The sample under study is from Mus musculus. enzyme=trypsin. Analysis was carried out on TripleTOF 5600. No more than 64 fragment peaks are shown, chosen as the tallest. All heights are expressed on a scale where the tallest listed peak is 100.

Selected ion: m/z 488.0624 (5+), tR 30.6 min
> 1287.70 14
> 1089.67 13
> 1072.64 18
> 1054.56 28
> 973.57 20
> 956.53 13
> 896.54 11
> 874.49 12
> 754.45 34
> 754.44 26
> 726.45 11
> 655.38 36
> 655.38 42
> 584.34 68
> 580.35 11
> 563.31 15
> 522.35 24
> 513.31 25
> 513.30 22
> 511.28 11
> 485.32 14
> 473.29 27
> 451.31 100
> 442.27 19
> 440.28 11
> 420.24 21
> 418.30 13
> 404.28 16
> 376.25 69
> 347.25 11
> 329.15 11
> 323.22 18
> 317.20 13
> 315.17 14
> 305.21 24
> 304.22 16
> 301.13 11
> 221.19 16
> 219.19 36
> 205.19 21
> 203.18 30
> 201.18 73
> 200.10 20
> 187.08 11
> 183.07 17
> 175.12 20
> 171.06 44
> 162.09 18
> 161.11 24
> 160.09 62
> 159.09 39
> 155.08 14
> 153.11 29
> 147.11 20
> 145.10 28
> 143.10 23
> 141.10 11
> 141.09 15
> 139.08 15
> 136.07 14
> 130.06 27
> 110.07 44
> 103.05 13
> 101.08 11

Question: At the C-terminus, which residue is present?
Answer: Lysine, written K.

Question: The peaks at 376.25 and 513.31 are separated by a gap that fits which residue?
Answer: Here the gap is 137.06, a match for histidine (H) with its residue mass of 137.06.

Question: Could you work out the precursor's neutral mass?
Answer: M = (m/z − 1.00728) × 5 = 2435.276 Da.

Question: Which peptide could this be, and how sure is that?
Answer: [iTRAQ8plex]-AHAAVWNAQEAQADFAK[iTRAQ8plex] [0.99]

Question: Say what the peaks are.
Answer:
mz,ion
110.07,imm. H
159.09,imm. W
305.21,whole tag
329.15,int AQE
376.25,b1
451.31,y1
513.31,b2
522.35,y2
563.31,b8^2
584.34,b3
655.38,b4
726.45,a5
754.45,b5
1054.56,b7

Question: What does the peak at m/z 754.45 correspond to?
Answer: mz=754.45; ion=b5; description=the first 5 residues (AHAAV), charge 1+